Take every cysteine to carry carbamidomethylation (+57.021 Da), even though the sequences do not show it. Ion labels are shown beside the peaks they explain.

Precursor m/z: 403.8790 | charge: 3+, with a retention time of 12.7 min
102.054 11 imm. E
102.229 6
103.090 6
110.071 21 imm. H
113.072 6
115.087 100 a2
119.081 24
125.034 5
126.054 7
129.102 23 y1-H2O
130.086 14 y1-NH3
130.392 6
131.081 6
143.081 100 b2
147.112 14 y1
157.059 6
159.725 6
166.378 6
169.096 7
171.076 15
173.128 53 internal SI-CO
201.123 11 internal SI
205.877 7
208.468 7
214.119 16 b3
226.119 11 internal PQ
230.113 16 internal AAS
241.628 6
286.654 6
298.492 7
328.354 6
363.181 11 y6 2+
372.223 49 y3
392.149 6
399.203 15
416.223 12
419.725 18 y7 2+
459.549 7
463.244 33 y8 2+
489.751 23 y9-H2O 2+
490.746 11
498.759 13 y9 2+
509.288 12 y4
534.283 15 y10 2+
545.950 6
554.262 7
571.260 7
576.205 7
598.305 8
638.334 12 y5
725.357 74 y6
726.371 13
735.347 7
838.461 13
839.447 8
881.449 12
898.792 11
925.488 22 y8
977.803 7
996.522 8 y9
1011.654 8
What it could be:
1. AAAASISEHPQK (99%)
Molecular formula: C51H84N16O18
Theoretical neutral mass: 1208.6149 Da
Intensity explained: 69%
Bond coverage: 9 of 11
Neutral mass: 1208.615 Da

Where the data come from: The origin of the sample is Homo sapiens. Fragmentation was done with HCD.